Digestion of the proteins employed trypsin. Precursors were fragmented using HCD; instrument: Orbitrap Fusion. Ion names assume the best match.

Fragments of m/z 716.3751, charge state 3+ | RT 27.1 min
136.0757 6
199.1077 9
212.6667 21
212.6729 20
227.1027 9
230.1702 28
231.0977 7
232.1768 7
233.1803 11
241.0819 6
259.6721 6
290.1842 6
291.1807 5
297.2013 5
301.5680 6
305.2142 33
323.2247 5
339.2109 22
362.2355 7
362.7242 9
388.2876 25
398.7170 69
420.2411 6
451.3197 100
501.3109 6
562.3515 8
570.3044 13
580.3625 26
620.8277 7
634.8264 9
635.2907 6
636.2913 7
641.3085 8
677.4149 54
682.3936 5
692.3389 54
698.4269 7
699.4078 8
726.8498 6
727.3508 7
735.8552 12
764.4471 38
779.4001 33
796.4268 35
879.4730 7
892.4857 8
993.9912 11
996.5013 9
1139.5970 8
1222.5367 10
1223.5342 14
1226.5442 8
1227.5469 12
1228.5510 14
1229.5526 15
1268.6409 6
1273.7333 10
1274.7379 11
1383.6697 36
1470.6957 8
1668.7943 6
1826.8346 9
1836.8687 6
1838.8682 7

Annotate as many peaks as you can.
imm. Y 136.0757; int. PE-28 199.1077; int. PE 227.1027; int. TE 231.0977; b2^2+ 259.6721; cleaved tag 305.2142; y3^2+ 339.2109; b1 362.2355; b4^2+ 398.7170; y1 451.3197; b2-17 501.3109; y2-18 562.3515; b7^2+ 570.3044; y2 580.3625; b8^2+ 634.8264; y3 677.4149; b9^2+ 692.3389; b10-18^2+ 726.8498; b10-18^2+ isotope 727.3508; b10^2+ 735.8552; y4 764.4471; b4-17 779.4001; b4 796.4268; y5 879.4730; b5-17 892.4857; b7 1139.5970; b8 1268.6409; b9 1383.6697; b10 1470.6957

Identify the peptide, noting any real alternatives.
{"(+304.21)-GRYDITEEDSPEK(+304.21)": "confident"}

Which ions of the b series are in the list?
b1, b2, b4, b7, b8, b9 and b10.

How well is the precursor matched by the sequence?
The error is -0.2 ppm, given a calculated m/z of 716.3753.